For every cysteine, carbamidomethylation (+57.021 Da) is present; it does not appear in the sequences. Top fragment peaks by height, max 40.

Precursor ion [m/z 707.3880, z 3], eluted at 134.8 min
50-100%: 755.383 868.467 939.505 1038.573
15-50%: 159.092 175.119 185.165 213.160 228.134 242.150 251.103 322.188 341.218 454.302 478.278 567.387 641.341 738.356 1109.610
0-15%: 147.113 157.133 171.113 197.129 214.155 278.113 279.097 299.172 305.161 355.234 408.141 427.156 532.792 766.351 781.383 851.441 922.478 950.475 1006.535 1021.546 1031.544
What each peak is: 171.113 int AV, 175.119 y1, 185.165 a2, 213.160 b2, 214.155 int LQ-CO, 228.134 int IN, 242.150 int LQ, 278.113 int NY, 299.172 int ALN, 305.161 y2-NH3, 322.188 y2, 341.218 b3, 355.234 int LQL, 454.302 b4, 478.278 y4, 567.387 b5, 641.341 y5, 738.356 y6-NH3, 755.383 y6, 851.441 y7-NH3, 868.467 y7, 922.478 y8-NH3, 939.505 y8, 1021.546 y9-NH3, 1038.573 y9, 1109.610 y10
Proposed peptides:
#1 VLQLINDNTAVALNYGVFR 99%
Modifications: none | Calculated mass: 2119.1426 Da | Intensity explained: 82% | Cleavages seen: 13 of 18 | Observed mass: 2119.142 Da | Residues whose order the peaks leave open: V1-L2, N6-T9, G16-V17

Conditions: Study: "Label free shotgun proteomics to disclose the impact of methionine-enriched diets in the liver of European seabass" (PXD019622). Species of origin: Dicentrarchus labrax. The sample: material: liver; time: 85 days of feeding. Digestion was done with trypsin. Analysis was carried out on Q Exactive.